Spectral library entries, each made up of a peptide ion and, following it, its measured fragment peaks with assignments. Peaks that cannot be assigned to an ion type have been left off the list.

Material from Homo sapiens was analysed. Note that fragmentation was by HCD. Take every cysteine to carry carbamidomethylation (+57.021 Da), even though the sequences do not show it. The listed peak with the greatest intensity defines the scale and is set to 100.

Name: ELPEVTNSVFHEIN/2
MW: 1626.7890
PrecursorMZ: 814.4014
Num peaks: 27
110.07 20 immonium H
120.08 17 immonium F
133.06 17 y1
173.13 12 internal-VT-CO
199.11 33 internal-PE-CO
201.12 12 internal-VT
215.14 69 a2
227.10 100 internal-PE
243.13 20 b2
267.11 9 internal-HE
326.17 38 internal-PEV
427.22 10 internal-PEVT
451.22 9 b4-H2O
512.25 21 y4
627.31 19 b11++
659.32 18 y5
684.33 9 y12-H2O++
684.83 16 y12-NH3++
693.34 49 y12++
845.42 9 y7
959.46 14 y8
1043.48 13 y9-NH3
1060.51 41 y9
1159.57 27 y10
1253.62 9 b11
1288.62 11 y11
1385.67 25 y12
Posterior probability: 99%

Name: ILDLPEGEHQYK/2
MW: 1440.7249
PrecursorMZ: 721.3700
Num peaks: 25
136.08 2 immonium Y
147.11 3 y1
199.18 28 a2
201.12 3 internal-LD-CO
227.10 2 internal-PE
227.18 20 b2
229.12 5 internal-LD
310.18 3 y2
342.20 89 b3
427.29 8 a4
438.23 3 y3
455.29 3 b4
494.23 24 y8++
550.23 4 internal-PEGEH
550.77 9 y9++
575.29 9 y4
608.29 2 y10++
664.83 6 y11++
678.29 9 internal-PEGEHQ
761.36 13 y6
890.40 7 y7
969.44 5 y8-H2O
987.46 100 y8
1100.55 10 y9
1215.57 21 y10
Posterior probability: 99%

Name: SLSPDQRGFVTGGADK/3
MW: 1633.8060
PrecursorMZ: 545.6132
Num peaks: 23
120.08 9 immonium F
129.10 28 y1-H2O
130.09 17 y1-NH3
147.11 27 y1
173.13 100 a2
201.12 40 b2
213.09 4 internal-PD
244.13 4 y2-H2O
262.14 11 y2
288.16 7 b3
333.18 5 y3
390.20 4 y4
447.22 10 y5
449.89 11 y13+++
548.27 13 y6
559.30 4 y11-H2O++
568.30 38 y11++
625.81 11 y12++
630.31 14 y7-NH3
647.34 5 y7
674.34 45 y13++
708.85 6 y14-H2O++
717.86 64 y14++
Posterior probability: 99%

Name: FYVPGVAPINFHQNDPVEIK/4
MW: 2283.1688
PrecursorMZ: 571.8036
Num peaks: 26
110.07 28 immonium H
120.08 100 immonium F
129.10 54 y1-H2O
130.09 44 y1-NH3
136.08 78 immonium Y
147.11 69 y1
155.08 57 internal-PG
183.15 60 internal-PI-CO
197.13 17 internal-VP
211.14 25 internal-PI
254.15 74 internal-VPG
260.20 72 y2
283.15 60 a2
311.14 79 b2
325.19 63 internal-PIN
326.17 26 internal-PVE
410.21 44 b3
517.60 48 y13+++
536.29 23 a5
540.28 23 y9++
564.28 81 b5
585.36 98 y5
663.35 57 b6
670.84 47 y11++
727.38 34 y12++
775.90 81 y13++
Posterior probability: 99%